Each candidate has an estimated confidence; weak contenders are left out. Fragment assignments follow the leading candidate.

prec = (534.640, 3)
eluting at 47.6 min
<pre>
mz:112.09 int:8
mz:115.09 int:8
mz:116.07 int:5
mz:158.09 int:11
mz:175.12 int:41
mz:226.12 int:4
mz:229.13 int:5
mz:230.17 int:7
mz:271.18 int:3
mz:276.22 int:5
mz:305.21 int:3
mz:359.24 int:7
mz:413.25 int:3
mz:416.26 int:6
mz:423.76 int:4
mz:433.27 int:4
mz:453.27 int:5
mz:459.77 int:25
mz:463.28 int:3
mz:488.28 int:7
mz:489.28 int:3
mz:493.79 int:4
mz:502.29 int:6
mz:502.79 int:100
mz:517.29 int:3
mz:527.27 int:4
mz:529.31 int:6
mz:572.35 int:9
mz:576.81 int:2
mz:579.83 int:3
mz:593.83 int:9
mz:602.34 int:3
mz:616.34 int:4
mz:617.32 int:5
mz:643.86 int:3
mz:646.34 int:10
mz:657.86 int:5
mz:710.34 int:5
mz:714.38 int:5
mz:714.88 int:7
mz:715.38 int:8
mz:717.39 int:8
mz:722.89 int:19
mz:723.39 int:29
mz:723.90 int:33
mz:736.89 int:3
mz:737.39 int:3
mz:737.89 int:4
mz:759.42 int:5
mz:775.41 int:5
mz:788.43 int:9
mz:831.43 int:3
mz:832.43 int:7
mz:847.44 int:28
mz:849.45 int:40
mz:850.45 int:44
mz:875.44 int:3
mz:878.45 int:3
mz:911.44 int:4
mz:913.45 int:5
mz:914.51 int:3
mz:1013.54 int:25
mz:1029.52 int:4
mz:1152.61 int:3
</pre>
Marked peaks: {"y1 +R": 175.12, "y3 +QI": 416.26, "y5 +AE": 616.34, "y6 +T": 717.39, "y7 +A": 788.43, "y9 +PQ": 1013.54, "b1 +(tmtpro)-Q": 433.27, "b6^2": 493.79, "b7^2 +A": 529.31, "b8^2 +E": 593.83, "b9^2 +Q": 657.86, "y1-NH3": 158.09, "y2-NH3": 271.18, "y10-NH3": 1152.61, "y10-NH3^2": 576.81, "b2-NH3": 572.35, "R-NH3 immonium": 112.09, "cleaved tag": 305.21}
Peptide: (tmtpro)-QRPQATAEQIR (confidence 99%)
PTMs: a TMTpro tag on the N-terminus
Molecular formula: C61[13C]7H117N21[15N]2O21
Monoisotopic mass: 1600.8970 Da
Share of listed intensity explained: 25%
Backbone bonds with an ion: 9 of 10
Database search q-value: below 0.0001
From protein: Ubiquitin-associated protein 2-like (UBAP2L, Q14157)
Location: 27-37
Stretches of unproven order: P3-Q4

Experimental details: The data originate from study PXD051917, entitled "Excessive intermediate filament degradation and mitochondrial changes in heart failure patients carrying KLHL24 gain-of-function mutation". The specimen is from Homo sapiens. Protease: trypsin. Tandem mass spectra were obtained on Orbitrap Exploris 480 by means of HCD fragmentation.